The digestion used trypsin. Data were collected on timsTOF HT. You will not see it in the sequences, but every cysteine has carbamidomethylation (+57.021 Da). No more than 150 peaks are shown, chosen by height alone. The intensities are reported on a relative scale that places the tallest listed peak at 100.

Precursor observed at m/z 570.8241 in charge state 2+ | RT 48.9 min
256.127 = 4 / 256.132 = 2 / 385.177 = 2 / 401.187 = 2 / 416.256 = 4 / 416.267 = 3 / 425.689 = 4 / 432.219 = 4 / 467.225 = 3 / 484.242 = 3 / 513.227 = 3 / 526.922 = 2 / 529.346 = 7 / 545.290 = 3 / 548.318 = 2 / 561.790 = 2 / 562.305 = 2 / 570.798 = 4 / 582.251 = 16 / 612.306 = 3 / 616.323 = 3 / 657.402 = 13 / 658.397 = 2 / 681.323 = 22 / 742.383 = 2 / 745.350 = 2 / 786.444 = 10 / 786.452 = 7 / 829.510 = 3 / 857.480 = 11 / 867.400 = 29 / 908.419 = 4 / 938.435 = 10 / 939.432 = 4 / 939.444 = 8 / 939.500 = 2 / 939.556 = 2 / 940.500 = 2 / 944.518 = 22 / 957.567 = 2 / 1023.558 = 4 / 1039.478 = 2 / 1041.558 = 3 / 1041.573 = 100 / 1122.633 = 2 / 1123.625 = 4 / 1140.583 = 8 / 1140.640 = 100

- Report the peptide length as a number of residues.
  The peptide has 11 residues.

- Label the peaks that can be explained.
  internal PSA (256.132); y_4 (416.267); b_5 (484.242); y_5 (529.346); precursor-17^2+ (562.305); b_6 (612.306); y_6 (657.402); y_7 (786.444); y_8 (857.480); y_9 (944.518); y_10-18 (1023.558); y_10 (1041.573); precursor (1140.640)

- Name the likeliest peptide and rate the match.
  VPSAEQIAAVR
Confidence: firm, 99%
Other possibilities: none in contention
Probably mixed in: TTAWVDYER (2+, m/z 570.77): y_3 (467.225); y_4 (582.251); y_5 (681.323); y_6 (867.400); y_7 (938.435)